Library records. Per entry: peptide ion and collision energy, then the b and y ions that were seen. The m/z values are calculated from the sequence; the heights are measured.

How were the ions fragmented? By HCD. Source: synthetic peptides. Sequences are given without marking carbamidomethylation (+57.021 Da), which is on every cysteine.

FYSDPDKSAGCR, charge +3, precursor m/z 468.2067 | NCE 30
	175.119 : 2 y1
	311.139 : 8 b2
	339.671 : 9 y6++
	392.171 : 8 y3
	397.185 : 4 y7++
	445.711 : 100 y8++
	463.208 : 11 y4
	503.225 : 10 y9++
	546.741 : 49 y10++
	550.240 : 32 y5
	628.272 : 36 y11++
	678.335 : 13 y6
	793.362 : 10 y7
	890.415 : 14 y8
	1005.442 : 2 y9

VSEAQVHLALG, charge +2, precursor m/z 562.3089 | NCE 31
	187.108 : 100 b2
	189.123 : 77 y2
	260.160 : 5 y3
	316.150 : 20 b3
	373.245 : 4 y4
	376.190 : 14 b7++
	387.187 : 14 b4
	432.732 : 29 b8++
	468.251 : 29 b9++
	469.259 : 4 y9++
	510.303 : 56 y5
	512.775 : 7 y10++
	515.246 : 11 b5
	524.793 : 5 b10++
	609.372 : 29 y6
	614.314 : 7 b6
	737.430 : 29 y7
	751.373 : 19 b7
	808.468 : 72 y8
	864.457 : 21 b8
	935.495 : 76 b9
	937.510 : 68 y9
	1024.542 : 100 y10

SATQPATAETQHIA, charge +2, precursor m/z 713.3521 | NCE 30
	159.076 : 22 b2
	260.124 : 11 b3
	340.198 : 8 y3
	388.183 : 8 b4
	471.238 : 2 y9++
	519.764 : 22 y10++
	569.304 : 9 y5
	612.286 : 4 b12++
	698.347 : 6 y6
	769.384 : 10 y7
	870.432 : 12 y8
	941.469 : 6 y9
	1038.521 : 100 y10

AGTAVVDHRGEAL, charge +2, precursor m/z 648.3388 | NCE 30
	132.102 : 2 y1
	203.139 : 3 y2
	230.114 : 15 b3
	301.151 : 45 b4
	400.219 : 32 b5
	448.733 : 9 y8++
	498.267 : 19 y9++
	499.287 : 4 b6
	533.786 : 27 y10++
	545.304 : 8 y5
	547.273 : 33 b11++
	582.791 : 29 b12++
	584.309 : 22 y11++
	612.820 : 15 y12++
	614.314 : 4 b7
	682.363 : 60 y6
	751.373 : 4 b8
	797.390 : 63 y7
	896.458 : 100 y8
	907.474 : 3 b9
	995.527 : 47 y9
	1066.564 : 11 y10

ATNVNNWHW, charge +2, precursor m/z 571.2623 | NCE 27
	173.092 : 28 b2
	205.097 : 22 y1
	287.135 : 29 b3
	342.156 : 31 y2
	386.203 : 12 b4
	428.198 : 3 y6++
	469.217 : 2 b8++
	485.220 : 10 y7++
	528.235 : 16 y3
	535.744 : 7 y8++
	642.278 : 24 y4
	756.321 : 100 y5
	855.390 : 43 y6
	969.433 : 59 y7
	1070.480 : 3 y8

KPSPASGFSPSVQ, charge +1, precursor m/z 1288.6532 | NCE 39
	147.076 : 43 y1
	226.155 : 93 b2
	246.145 : 46 y2
	313.187 : 50 b3
	333.177 : 8 y3
	410.240 : 6 b4
	430.230 : 100 y4
	481.277 : 22 b5
	517.262 : 28 y5
	568.309 : 14 b6
	625.330 : 16 b7
	772.399 : 28 b8
	859.431 : 26 b9
	956.484 : 4 b10
	976.473 : 7 y10
	1043.516 : 7 b11
	1142.584 : 6 b12

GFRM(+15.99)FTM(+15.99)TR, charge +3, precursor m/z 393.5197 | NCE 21
	175.119 : 5 y1
	181.103 : 1 b3++
	205.097 : 6 b2
	212.105 : 2 y3++
	254.620 : 7 b4++
	262.628 : 11 y4++
	276.167 : 27 y2
	328.155 : 11 b5++
	336.163 : 4 y5++
	361.198 : 13 b3
	378.679 : 26 b6++
	423.202 : 100 y3
	452.196 : 2 b7++
	487.731 : 79 y7++
	508.234 : 15 b4
	524.250 : 51 y4
	561.265 : 7 y8++
	655.302 : 15 b5
	671.318 : 9 y5
	756.350 : 3 b6

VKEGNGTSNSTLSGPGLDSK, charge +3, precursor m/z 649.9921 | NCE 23
	228.171 : 4 b2
	234.145 : 8 y2
	308.669 : 8 y6++
	337.179 : 4 y7++
	349.172 : 6 y3
	380.695 : 8 y8++
	437.237 : 10 y9++
	444.215 : 2 b9++
	487.731 : 4 b10++
	531.277 : 2 y11++
	538.254 : 8 b11++
	594.796 : 14 b12++
	616.330 : 30 y6
	638.312 : 48 b13++
	666.823 : 6 b14++
	673.352 : 46 y7
	686.347 : 2 b7
	760.384 : 100 y8
	773.379 : 2 b8
	857.916 : 6 b18++
	860.903 : 2 y18++
	873.468 : 30 y9
	887.422 : 6 b9
	974.515 : 10 y10
	1061.547 : 4 y11
	1075.501 : 10 b11
	1188.585 : 4 b12

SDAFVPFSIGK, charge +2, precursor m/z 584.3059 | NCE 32
	147.113 : 2 y1
	203.066 : 53 b2
	204.134 : 12 y2
	274.103 : 84 b3
	317.218 : 10 y3
	324.689 : 7 y6++
	374.224 : 2 y7++
	404.250 : 18 y4
	421.172 : 24 b4
	520.240 : 3 b5
	551.319 : 4 y5
	648.372 : 100 y6
	747.440 : 24 y7
	894.508 : 11 y8
	965.545 : 7 y9